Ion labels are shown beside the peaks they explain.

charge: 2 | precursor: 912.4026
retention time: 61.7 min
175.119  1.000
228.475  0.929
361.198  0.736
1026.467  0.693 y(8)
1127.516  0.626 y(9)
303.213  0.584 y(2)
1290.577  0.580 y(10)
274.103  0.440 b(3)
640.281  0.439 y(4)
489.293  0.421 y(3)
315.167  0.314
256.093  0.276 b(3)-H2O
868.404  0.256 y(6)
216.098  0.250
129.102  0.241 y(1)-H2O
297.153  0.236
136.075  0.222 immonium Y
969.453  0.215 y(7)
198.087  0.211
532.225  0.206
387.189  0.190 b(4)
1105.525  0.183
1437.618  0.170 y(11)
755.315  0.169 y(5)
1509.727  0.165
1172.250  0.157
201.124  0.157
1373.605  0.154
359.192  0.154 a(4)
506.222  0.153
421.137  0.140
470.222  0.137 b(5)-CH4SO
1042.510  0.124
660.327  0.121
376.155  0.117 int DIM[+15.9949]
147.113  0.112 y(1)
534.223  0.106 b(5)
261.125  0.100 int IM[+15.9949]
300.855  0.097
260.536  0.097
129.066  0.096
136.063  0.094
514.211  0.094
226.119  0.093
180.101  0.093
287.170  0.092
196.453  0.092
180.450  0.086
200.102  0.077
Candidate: GTDIM[+15.9949]YTGTLDC[+47.9847]WRK (confidence 0.90)
Modified residues: oxidation on M5 and trioxidation on C12
Molecular formula: C76H118N20O28S2
Theoretical neutral mass: 1822.7866 Da
Mass error: +2.2 ppm
Intensity explained: 50%
Bond coverage: 12 of 14
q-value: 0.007
Protein: ADP/ATP translocase 2 (SLC25A5, P05141)
Residues: 246-260
Order taken from the database: G1-D3

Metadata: The specimen is from Homo sapiens. Experimental condition: strain: HEK-293T; material: nuclear extract; extract: mNeonGreen-Trap immunoprecipitation. Protease used: trypsin. The peptide ions were fragmented by HCD; the mass spectrometer was Orbitrap Exploris 480.